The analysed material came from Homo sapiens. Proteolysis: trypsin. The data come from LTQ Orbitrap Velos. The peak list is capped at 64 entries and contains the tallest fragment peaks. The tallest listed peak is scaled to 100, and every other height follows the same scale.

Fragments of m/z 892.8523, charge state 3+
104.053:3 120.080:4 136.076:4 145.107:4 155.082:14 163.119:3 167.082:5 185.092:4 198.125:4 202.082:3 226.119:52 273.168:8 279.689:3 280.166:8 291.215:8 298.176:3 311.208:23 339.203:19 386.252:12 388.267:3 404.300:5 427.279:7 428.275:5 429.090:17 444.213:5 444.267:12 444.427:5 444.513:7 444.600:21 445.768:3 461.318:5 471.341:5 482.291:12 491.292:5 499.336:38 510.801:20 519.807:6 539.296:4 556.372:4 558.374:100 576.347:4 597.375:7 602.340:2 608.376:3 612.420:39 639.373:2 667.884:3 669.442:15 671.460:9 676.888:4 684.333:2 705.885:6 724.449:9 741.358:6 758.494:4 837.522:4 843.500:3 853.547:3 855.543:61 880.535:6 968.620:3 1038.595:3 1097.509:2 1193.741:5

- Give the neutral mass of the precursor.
  First m/z − 1.00728, then × 3: 2675.535 Da.

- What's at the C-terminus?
  Leucine or isoleucine, i.e. L/I.

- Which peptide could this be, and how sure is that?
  {"[iTRAQ4plex]-QILLGPNTGLSGGMPGALPSLPGK[iTRAQ4plex]I": 0.99}

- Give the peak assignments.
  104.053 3 imm(M)
120.080 4 n/a
136.076 4 n/a
145.107 4 cleaved tag
155.082 14 int GP
163.119 3 n/a
167.082 5 int PS-H2O
185.092 4 int PS
198.125 4 n/a
202.082 3 int SGG
226.119 52 int PGA
273.168 8 b1
279.689 3 y4 2+
280.166 8 int LPS-H2O
291.215 8 n/a
298.176 3 int LPS
311.208 23 n/a
339.203 19 int PGAL
386.252 12 b2
388.267 3 n/a
404.300 5 y2
427.279 7 int PGK[iTRAQ4plex]
428.275 5 y7 2+
429.090 17 n/a
444.213 5 n/a
444.267 12 n/a
444.427 5 n/a
444.513 7 n/a
444.600 21 n/a
445.768 3 n/a
461.318 5 y3
471.341 5 a3
482.291 12 n/a
491.292 5 n/a
499.336 38 b3
510.801 20 n/a
519.807 6 n/a
539.296 4 n/a
556.372 4 n/a
558.374 100 y4
576.347 4 n/a
597.375 7 y11 2+
602.340 2 n/a
608.376 3 n/a
612.420 39 b4
639.373 2 n/a
667.884 3 n/a
669.442 15 b5
671.460 9 y5
676.888 4 n/a
684.333 2 n/a
705.885 6 n/a
724.449 9 int PSLPGK[iTRAQ4plex]
741.358 6 n/a
758.494 4 y6
837.522 4 y7-H2O
843.500 3 n/a
853.547 3 n/a
855.543 61 y7
880.535 6 b7
968.620 3 y8
1038.595 3 b9
1097.509 2 n/a
1193.741 5 y11

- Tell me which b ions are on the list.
  b1, b2, b3, b4, b5, b7 and b9.

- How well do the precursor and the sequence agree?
  Calc. m/z 892.8502, error +2.3 ppm.

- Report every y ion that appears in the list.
  y2, y3, y4, y5, y6, y7, y8 and y11.